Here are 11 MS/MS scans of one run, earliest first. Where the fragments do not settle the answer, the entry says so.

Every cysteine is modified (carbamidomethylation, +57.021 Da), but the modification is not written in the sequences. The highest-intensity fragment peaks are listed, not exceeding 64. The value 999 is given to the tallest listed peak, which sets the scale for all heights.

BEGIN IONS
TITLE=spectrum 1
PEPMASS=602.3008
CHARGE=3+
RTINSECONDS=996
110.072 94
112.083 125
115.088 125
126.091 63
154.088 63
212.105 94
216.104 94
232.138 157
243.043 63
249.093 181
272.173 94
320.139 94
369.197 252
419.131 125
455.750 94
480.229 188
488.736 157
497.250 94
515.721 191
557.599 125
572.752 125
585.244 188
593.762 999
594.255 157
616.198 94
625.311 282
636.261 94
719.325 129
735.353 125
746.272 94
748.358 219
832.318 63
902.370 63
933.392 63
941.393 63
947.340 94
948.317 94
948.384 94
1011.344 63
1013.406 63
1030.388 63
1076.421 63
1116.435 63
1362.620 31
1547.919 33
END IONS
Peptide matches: none found

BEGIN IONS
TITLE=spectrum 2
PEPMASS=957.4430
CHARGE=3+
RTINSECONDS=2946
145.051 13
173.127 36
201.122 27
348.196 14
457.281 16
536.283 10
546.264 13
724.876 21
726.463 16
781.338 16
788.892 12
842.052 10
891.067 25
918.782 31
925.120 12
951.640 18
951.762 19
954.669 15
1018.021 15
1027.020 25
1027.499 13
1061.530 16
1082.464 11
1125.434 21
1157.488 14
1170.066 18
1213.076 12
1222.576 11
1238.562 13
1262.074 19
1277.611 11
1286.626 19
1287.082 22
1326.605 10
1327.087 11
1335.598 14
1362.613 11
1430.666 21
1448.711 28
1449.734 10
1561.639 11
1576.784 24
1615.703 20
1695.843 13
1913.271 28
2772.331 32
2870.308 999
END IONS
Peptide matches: {"TVFSESS[+79.9663]PELHGAPMYDSERIPAAAK": "probable, 85%"}
Precursor mass error: +2.7 ppm
Peak identities: prec 2870.308, a2 173.127, y13 1448.711, b2 201.122, y19++ 1027.020, y15 1576.784, y13++ 724.876, prec-NH3+++ 951.762, y24-H3PO4++ 1286.626, y23++ 1262.074, y7 726.463, y5 457.281, y20-H3PO4++ 1061.530, y19-H2O++ 1018.021, y24++ 1335.598, b3 348.196, b10 1157.488, y16-H2O 1695.843, b5-H2O 546.264, y15++ 788.892, y23-H3PO4++ 1213.076, b24++ 1327.087, b25++ 1362.613, y24-H2O++ 1326.605

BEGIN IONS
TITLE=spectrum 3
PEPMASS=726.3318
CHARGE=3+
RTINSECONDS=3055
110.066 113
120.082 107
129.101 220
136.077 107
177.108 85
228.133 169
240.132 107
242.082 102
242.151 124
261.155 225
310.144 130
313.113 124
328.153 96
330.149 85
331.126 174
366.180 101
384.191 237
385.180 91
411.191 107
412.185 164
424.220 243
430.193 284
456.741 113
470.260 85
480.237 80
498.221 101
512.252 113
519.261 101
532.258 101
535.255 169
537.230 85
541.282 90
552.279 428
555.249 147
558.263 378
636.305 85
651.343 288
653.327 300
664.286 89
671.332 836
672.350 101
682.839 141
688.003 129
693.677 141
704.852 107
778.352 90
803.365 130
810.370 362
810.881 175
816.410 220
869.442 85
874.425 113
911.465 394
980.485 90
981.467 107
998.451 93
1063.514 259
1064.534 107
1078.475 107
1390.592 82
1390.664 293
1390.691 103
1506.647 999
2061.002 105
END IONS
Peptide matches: {"AGDSVQLPTETS[+79.9663]PYVQYNK": "probable, 95%"}
Precursor mass error: +0.5 ppm
Peak identities: y12 1506.647, b7 671.332, y4 552.279, y7 911.465, y13++ 810.370, b7-H2O 653.327, y5 651.343, b5 430.193, y3 424.220, y2 261.155, y1-H2O 129.101, b4 331.126, internal VQ 228.133, y4-NH3 535.255, b5-H2O 412.185, prec-H3PO4+++ 693.677, internal QL 242.151, b4-H2O 313.113, Imm-Y 136.077, y12-H3PO4++ 704.852, b10-NH3 981.467, y8 1078.475, internal PTE 328.153, b10-H2O 980.485, b9 869.442

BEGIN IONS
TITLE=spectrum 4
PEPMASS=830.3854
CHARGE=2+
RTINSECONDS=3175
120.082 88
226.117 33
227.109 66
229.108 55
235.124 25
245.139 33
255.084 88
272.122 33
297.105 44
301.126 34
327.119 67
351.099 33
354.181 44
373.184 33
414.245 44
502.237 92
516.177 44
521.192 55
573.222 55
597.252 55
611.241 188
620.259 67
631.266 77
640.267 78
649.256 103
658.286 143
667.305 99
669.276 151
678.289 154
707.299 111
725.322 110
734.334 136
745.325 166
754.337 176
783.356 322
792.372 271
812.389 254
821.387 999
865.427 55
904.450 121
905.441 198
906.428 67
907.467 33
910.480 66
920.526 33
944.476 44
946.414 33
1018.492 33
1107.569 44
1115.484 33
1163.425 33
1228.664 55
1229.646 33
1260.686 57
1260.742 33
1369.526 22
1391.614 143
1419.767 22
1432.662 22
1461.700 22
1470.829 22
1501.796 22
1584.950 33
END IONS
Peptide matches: no reliable match

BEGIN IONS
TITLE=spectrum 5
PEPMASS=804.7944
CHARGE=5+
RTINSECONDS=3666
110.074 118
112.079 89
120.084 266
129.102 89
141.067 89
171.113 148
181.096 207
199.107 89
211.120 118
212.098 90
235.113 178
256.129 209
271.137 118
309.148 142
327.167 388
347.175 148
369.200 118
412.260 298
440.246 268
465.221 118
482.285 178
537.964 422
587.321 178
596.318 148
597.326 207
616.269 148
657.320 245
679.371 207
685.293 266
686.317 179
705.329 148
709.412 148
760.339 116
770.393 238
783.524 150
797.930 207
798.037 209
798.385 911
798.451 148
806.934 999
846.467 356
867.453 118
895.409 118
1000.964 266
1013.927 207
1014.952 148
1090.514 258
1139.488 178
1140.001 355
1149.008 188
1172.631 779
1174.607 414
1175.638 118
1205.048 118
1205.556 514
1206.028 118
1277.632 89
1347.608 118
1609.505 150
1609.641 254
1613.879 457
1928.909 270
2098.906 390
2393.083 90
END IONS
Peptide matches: {"AYGAQGHLPVS[+79.9663]DVPHGSGTDAPTIPGTALPTQHLNLHGR": "likely, 80%", "AYGAQGHLPVSDVPHGS[+79.9663]GTDAPTIPGTALPTQHLNLHGR": "unlikely, 5%"}
Positional isomers that this scan does not fully resolve.
Peak identities (best match): b8 798.385, y10 1172.631, y15+++ 537.964, internal PTQ 327.167, y7 846.467, b23-NH3++ 1140.001, b20-H3PO4 1928.909, b7 685.293, a8 770.393, internal PGT 256.129, y15-NH3++ 797.930, b20++ 1013.927, y4 482.285, b23-H2O++ 1139.488, y5 596.318, y6 709.412, Imm-H 110.074, y3 369.200, b24++ 1205.048, b13-H3PO4 1277.632

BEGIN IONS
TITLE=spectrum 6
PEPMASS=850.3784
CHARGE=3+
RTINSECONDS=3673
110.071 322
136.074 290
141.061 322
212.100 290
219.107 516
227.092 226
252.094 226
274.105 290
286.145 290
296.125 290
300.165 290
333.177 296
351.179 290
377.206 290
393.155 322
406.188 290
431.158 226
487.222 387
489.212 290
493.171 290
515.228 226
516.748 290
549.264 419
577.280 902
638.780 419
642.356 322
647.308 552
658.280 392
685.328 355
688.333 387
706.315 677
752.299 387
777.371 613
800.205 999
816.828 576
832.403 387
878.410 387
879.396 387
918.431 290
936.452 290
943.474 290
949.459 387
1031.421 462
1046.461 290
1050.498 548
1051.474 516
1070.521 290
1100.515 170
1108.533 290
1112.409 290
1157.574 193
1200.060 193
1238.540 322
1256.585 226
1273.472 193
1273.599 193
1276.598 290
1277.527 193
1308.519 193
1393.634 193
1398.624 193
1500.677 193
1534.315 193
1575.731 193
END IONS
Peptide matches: {"AFLGEEGTISTS[+79.9663]PETATAEAETEK": "possible, 55%", "AFLGEEGTIS[+79.9663]TSPETATAEAETEK": "unlikely, 15%", "AFLGEEGT[+79.9663]ISTSPETATAEAETEK": "unlikely, 10%", "AFLGEEGTIST[+79.9663]SPETATAEAETEK": "unlikely, 10%"}
Positional isomers that this scan does not fully resolve.
Peak identities (best match): y5 577.280, y6 706.315, y7 777.371, b6 647.308, y10 1050.498, y6-H2O 688.333, y8 878.410, y9 949.459, y3 377.206, y4-NH3 489.212, y10-H2O++ 516.748, y12 1276.598

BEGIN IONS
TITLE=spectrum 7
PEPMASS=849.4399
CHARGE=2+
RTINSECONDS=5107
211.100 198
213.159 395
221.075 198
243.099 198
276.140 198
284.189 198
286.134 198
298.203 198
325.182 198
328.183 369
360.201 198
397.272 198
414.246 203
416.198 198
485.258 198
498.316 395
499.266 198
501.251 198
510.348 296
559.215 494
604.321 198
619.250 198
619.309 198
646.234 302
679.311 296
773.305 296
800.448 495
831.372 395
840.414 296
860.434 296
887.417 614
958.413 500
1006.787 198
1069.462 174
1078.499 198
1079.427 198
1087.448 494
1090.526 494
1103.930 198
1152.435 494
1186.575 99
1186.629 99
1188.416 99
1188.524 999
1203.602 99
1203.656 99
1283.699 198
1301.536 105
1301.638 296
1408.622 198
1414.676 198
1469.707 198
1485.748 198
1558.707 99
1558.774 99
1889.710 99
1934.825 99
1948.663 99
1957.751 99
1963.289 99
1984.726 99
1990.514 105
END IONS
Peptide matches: {"LVALLTEAGAISGSTS[+79.9663]K": "likely, 65%", "LVALLTEAGAISGST[+79.9663]SK": "unlikely, 15%", "LVALLTEAGAISGS[+79.9663]TSK": "unlikely, 10%"}
Positional isomers that this scan does not fully resolve.
Peak identities (best match): y12 1188.524, y10 958.413, prec-H3PO4++ 800.448, y5 559.215, y11 1087.448, y12-H3PO4 1090.526, b2 213.159, y6 646.234, y10-H3PO4 860.434, b14 1283.699, y14 1414.676, y15 1485.748, y11-H2O 1069.462, y13-H3PO4 1203.602

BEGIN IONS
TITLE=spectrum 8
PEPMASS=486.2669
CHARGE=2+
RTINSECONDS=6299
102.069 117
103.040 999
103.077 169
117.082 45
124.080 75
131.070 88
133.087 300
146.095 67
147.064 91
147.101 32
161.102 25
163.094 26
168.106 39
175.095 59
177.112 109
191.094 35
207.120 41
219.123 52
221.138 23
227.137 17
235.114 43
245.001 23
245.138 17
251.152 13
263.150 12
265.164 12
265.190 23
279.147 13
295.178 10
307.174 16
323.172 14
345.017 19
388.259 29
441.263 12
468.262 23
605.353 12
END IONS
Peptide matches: none found

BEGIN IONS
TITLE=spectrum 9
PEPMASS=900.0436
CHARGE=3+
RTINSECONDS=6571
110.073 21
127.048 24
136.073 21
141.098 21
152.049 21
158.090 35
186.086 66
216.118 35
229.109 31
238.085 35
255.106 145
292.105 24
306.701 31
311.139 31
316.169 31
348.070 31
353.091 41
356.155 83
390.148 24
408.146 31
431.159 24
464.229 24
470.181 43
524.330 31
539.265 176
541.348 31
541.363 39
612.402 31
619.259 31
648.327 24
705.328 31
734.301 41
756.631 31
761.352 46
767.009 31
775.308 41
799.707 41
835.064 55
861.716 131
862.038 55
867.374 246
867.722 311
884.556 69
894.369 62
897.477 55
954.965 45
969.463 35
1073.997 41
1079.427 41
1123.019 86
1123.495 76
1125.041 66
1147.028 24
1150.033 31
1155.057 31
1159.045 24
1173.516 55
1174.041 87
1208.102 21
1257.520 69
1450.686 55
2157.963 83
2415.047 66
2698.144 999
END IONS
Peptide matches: {"NAS[+79.9663]TSSDM[+15.9949]SSLASQGTPS[+79.9663]NSAPLRR": "possible, 45%", "NAS[+79.9663]TSSDM[+15.9949]SSLASQGTPSNS[+79.9663]APLRR": "unlikely, 35%"}
Positional isomers that this scan does not fully resolve.
Peak identities (best match): prec-H3PO4+++ 867.374, y9++ 539.265, b3-H3PO4 255.106, y21++ 1123.019, b4-H3PO4 356.155, y20 2157.963, y23-H3PO4 2415.047, b2 186.086, prec-NH3+++ 894.369, y24+++ 862.038, y22++ 1173.516, y13 1450.686, y14++ 761.352, b3 353.091, y21-H3PO4++ 1073.997, b11-H3PO4 1079.427, y4 541.363, a2 158.090, y18-H2O++ 969.463, y5++ 306.701, y4-NH3 524.330, y5 612.402

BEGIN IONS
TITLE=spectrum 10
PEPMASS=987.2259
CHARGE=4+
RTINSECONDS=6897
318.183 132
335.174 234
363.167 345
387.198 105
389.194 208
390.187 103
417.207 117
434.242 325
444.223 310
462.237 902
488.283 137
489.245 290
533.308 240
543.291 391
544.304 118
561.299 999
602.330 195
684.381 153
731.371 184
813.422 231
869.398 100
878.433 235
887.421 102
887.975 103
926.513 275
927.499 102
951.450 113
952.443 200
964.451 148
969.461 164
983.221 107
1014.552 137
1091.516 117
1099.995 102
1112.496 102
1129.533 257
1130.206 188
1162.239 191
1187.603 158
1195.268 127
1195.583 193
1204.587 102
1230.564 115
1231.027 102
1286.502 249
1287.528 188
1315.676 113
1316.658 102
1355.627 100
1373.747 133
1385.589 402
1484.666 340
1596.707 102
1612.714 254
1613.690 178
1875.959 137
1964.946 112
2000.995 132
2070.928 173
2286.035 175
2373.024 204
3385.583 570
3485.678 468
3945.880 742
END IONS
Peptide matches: unassigned

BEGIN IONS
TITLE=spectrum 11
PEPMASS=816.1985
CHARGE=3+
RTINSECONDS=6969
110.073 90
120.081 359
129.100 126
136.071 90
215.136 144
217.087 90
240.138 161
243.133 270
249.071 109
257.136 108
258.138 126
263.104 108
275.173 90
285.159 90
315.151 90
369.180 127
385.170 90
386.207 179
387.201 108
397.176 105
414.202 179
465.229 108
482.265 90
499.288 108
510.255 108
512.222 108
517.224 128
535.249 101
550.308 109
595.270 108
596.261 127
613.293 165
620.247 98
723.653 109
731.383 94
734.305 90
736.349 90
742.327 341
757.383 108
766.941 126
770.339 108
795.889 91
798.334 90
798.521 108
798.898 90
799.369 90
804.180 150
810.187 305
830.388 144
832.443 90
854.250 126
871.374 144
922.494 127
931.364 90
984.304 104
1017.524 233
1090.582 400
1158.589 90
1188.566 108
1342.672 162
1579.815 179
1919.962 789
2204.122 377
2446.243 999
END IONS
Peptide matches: unassigned

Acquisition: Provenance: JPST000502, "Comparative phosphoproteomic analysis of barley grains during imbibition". Recorded for this sample: organism: Hordeum vulgare; strain: Golden Promise; material: embryo; extract: phosphopeptide enrichment (HAMMOC, titania). The protein sample was treated with trypsin for digestion. Acquisition instrument: TripleTOF 5600.